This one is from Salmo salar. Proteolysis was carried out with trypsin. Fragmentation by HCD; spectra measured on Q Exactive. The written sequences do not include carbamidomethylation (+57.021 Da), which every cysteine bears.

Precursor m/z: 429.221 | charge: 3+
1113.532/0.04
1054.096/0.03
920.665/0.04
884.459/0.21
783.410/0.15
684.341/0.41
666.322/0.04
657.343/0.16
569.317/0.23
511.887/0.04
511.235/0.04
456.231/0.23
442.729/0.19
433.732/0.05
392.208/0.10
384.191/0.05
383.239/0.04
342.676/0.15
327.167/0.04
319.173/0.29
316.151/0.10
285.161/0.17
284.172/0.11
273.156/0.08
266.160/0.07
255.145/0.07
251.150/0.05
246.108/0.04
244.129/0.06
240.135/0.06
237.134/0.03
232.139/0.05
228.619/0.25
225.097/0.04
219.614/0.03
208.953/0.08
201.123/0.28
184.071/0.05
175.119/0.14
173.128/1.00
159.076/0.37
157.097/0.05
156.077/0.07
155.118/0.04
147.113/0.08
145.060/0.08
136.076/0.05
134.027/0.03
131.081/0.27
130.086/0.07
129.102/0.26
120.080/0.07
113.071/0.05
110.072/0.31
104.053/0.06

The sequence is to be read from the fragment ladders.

Precursor record: m/z 429.221 | charge 3+ | neutral mass 1284.641 Da.

Reading the y ions from the C-terminus, with water plus a proton (19.018) as the start:
y1 175.119: +156.101 = R
y2 232.139: +57.020 = G
y3 319.173: +87.034 = S
y4 456.231: +137.058 = H
y5 569.317: +113.086 = L/I
y6 684.341: +115.024 = D
y7 783.410: +99.069 = V
y8 884.459: +101.049 = T
What remains between the final y ion and the whole peptide (MH+)? 401.19 = unidentified residues

For the b series, read from the N-terminus and start from a proton (1.007):
b2 159.076: +158.069 = possibly A + S, or G + T (order not shown)
b3 246.108: +87.032 = S

The complement of y 884.459 lies 156.09 from b 246.108: possibly R, or G + V (order not shown)

What the steps support is (158.069 Da)S(156.09 Da)TVDLHSGR; they leave the rest open. L is written for L/I.

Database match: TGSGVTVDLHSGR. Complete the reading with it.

TG weighs 158.069, for the gap of 158.069.
GV weighs 156.090, for the gap of 156.09.
Total: 1284.642 Da calculated, 1284.641 Da from the precursor.

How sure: high
Interpreted peaks: 175.119 y1, 232.139 y2, 319.173 y3, 456.231 y4, 228.619 y4++, 569.317 y5, 285.161 y5++, 684.341 y6, 342.676 y6++, 783.410 y7, 392.208 y7++, 884.459 y8, 442.729 y8++, 159.076 b2, 246.108 b3, 219.614 y4-H2O++, 433.732 y8-H2O++, 384.191 b5-H2O, 131.081 a2, 129.102 internal GV-CO, 145.060 internal GS, 157.097 internal GV, 173.128 internal VT-CO, 201.123 internal VT, 225.097 internal HS, 244.129 internal SGV, 251.150 internal LH, 316.151 internal TVD, 110.072 immonium H